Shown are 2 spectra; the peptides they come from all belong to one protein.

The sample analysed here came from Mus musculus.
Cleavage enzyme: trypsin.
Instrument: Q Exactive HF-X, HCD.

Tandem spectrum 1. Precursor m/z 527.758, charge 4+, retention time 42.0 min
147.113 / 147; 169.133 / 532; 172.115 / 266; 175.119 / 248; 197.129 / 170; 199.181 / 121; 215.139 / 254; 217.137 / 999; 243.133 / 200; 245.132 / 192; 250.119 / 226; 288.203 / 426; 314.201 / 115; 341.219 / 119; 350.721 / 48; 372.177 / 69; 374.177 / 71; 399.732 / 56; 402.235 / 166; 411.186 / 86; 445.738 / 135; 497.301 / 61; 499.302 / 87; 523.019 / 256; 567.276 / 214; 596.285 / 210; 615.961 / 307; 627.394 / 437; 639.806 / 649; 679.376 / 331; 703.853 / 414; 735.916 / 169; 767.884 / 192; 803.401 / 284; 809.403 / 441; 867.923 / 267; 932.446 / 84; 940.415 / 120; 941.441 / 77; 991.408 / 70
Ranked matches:
  MLEEAQKSWDRESTEIR - 0.99
Assigned peaks:
147.113 / 147 none; 169.133 / 532 none; 172.115 / 266 none; 175.119 / 248 y1; 197.129 / 170 none; 199.181 / 121 none; 215.139 / 254 internal LE-28; 217.137 / 999 a2; 243.133 / 200 internal LE; 245.132 / 192 b2; 250.119 / 226 none; 288.203 / 426 y2; 314.201 / 115 none; 341.219 / 119 none; 350.721 / 48 none; 372.177 / 69 internal LEE; 374.177 / 71 b3; 399.732 / 56 none; 402.235 / 166 none; 411.186 / 86 none; 445.738 / 135 y7^2; 497.301 / 61 none; 499.302 / 87 none; 523.019 / 256 none; 567.276 / 214 none; 596.285 / 210 y9^2; 615.961 / 307 none; 627.394 / 437 none; 639.806 / 649 y10^2; 679.376 / 331 none; 703.853 / 414 y11^2; 735.916 / 169 none; 767.884 / 192 y12^2; 803.401 / 284 y13^2; 809.403 / 441 none; 867.923 / 267 y14^2; 932.446 / 84 y15^2; 940.415 / 120 none; 941.441 / 77 none; 991.408 / 70 none

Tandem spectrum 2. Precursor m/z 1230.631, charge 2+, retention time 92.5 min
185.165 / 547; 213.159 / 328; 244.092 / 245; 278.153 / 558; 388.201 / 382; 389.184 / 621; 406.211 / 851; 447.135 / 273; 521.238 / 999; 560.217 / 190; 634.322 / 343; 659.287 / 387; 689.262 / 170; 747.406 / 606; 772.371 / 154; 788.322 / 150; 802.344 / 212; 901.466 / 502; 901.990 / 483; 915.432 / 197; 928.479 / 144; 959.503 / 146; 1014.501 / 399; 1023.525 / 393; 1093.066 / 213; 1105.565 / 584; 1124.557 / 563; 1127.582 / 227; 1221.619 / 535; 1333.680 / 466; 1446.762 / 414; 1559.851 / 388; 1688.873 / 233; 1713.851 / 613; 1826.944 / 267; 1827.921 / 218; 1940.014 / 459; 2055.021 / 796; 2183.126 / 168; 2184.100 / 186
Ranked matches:
  VISDEDLELLLDRSDLIDQMK - 0.99
Assigned peaks:
185.165 / 547 a2; 213.159 / 328 b2; 244.092 / 245 internal DQ; 278.153 / 558 y2; 388.201 / 382 y3-18; 389.184 / 621 y3-17; 406.211 / 851 y3; 447.135 / 273 internal SDED; 521.238 / 999 y4; 560.217 / 190 none; 634.322 / 343 y5; 659.287 / 387 b6; 689.262 / 170 none; 747.406 / 606 y6; 772.371 / 154 b7; 788.322 / 150 none; 802.344 / 212 none; 901.466 / 502 none; 901.990 / 483 none; 915.432 / 197 none; 928.479 / 144 none; 959.503 / 146 none; 1014.501 / 399 b9; 1023.525 / 393 y17^2; 1093.066 / 213 none; 1105.565 / 584 y9; 1124.557 / 563 y19^2; 1127.582 / 227 b10; 1221.619 / 535 precursor-18^2; 1333.680 / 466 y11; 1446.762 / 414 y12; 1559.851 / 388 y13; 1688.873 / 233 y14; 1713.851 / 613 b15; 1826.944 / 267 b16; 1827.921 / 218 none; 1940.014 / 459 b17; 2055.021 / 796 none; 2183.126 / 168 none; 2184.100 / 186 none

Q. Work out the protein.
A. Lymphocyte-specific helicase (Hells, Q60848).

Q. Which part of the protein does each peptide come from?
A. MLEEAQKSWDRESTEIR (32-48), VISDEDLELLLDRSDLIDQMK (774-794).

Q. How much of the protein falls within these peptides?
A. The peptides cover 38 of the 821 residues, i.e. 5%.